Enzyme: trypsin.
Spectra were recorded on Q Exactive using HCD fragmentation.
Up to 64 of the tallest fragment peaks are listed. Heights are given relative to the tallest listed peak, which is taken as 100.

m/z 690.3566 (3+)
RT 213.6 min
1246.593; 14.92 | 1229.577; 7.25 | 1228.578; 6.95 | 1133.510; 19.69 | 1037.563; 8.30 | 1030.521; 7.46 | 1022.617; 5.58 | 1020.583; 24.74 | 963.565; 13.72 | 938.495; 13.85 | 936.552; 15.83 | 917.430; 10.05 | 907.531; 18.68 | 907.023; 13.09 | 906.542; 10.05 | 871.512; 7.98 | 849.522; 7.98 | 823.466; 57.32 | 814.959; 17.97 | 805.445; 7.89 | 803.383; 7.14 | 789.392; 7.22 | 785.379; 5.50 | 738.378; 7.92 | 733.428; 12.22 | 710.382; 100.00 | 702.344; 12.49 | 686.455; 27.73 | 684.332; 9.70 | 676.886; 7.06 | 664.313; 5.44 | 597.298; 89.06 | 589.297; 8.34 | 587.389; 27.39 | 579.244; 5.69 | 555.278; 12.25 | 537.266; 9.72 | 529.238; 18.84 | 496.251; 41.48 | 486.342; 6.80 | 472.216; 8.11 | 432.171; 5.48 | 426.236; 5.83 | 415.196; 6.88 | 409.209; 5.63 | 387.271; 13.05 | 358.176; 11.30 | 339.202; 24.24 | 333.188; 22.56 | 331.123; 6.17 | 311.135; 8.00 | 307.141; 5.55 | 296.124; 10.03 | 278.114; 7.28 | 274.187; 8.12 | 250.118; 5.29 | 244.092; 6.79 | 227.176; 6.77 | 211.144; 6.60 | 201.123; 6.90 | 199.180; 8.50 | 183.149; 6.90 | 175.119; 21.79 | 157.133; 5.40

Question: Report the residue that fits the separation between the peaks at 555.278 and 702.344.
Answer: The residue mass of phenylalanine (F) is 147.068, which matches the gap of 147.066.

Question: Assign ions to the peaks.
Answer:
175.119  y1
183.149  internal PL-CO
199.180  internal LL-CO
211.144  internal PL
227.176  internal LL
244.092  internal DQ
296.124  b3-H2O
331.123  internal SDQ
333.188  y3
339.202  internal PLQ
409.209  b4-H2O
426.236  internal SPLQ
432.171  internal TSDQ
496.251  y4
537.266  b5-H2O
555.278  b5
597.298  y5
684.332  b6-H2O
702.344  b6
710.382  y6
785.379  b7-H2O
823.466  y7
936.552  y8
1133.510  b10
1228.578  b11-H2O
1229.577  b11-NH3
1246.593  b11

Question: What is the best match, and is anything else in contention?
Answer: ESPLQFTSDQLLLTYGTR (99%)

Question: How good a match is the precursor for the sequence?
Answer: Since the calculated m/z is 690.3565, the error works out to +0.1 ppm.

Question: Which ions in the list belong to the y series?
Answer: y1, y3, y4, y5, y6, y7 and y8.

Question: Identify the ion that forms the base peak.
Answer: m/z 710.382 is assigned as y6, that is, the last 6 residues (LTYGTR), charge 1+.